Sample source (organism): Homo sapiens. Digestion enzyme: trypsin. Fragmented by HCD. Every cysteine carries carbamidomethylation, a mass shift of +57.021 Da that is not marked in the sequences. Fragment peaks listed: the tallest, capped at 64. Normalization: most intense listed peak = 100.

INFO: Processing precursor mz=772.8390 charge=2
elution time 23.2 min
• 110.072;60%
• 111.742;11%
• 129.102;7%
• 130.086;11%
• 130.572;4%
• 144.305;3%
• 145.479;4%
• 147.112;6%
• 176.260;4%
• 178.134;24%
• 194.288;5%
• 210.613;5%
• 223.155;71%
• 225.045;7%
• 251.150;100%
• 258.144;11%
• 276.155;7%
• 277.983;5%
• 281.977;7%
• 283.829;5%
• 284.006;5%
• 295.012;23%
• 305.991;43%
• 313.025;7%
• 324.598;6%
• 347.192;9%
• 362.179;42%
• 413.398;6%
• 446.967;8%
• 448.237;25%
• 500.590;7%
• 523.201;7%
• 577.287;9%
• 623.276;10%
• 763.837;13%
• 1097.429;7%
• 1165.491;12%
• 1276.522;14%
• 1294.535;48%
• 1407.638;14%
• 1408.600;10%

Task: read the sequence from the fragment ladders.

In neutral form, the 2+ precursor at m/z 772.8390 has a mass of 1543.663 Da.

y ladder from the C-terminus, baseline water + proton = 19.018:
y1 147.112: +128.094 = K
y2 276.155: +129.043 = E
y3 347.192: +71.037 = A
y4 448.237: +101.045 = T
y5 577.287: +129.050 = E
y ion 1165.491: +588.204 = a gap that this step does not resolve
y ion 1294.535: +129.044 = E
y ion 1407.638: +113.103 = L/I
Remaining mass between the last y ion and MH+: 137.03 = H

b ladder from the N-terminus, baseline proton = 1.007:
b2 251.150: +250.143 = a mass that would fit H + L/I
b ion 623.276: +372.126 = a gap that this step does not resolve
b ion 1097.429: +474.153 = a gap that this step does not resolve

Given the precursor mass, the b ion at 623.276 and the y ion at 1165.491 break bonds that are 243.09 apart: a mass that would fit D + Q, or E + N, or G + W
Given the precursor mass, the b ion at 623.276 and the y ion at 577.287 break bonds that are 345.12 apart: a gap that this step does not resolve

These singly charged ions give only part of the sequence: HLE<gap 243.09><gap 345.12>ETAEK. Read L as L or I.

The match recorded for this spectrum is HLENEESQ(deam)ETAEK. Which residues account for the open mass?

The gap of 243.09 is NE, calculated 243.086.
The gap of 345.12 is ESQ(deam), calculated 345.117.
Whole peptide: calculated 1543.664 Da, measured 1543.663.

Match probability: 0.90
Runners-up: HLEN(deam)EESQETAEK (0.05)
Assigned peaks for the first candidate:
* 110.072 = H immonium
* 129.102 = y1-H2O
* 130.086 = y1-NH3
* 147.112 = y1
* 223.155 = a2
* 251.150 = b2
* 258.144 = y2-H2O
* 276.155 = y2
* 347.192 = y3
* 362.179 = b3-H2O
* 448.237 = y4
* 577.287 = y5
* 623.276 = b5
* 763.837 = precursor-H2O 2+
* 1097.429 = b9
* 1165.491 = y10
* 1276.522 = y11-H2O
* 1294.535 = y11
* 1407.638 = y12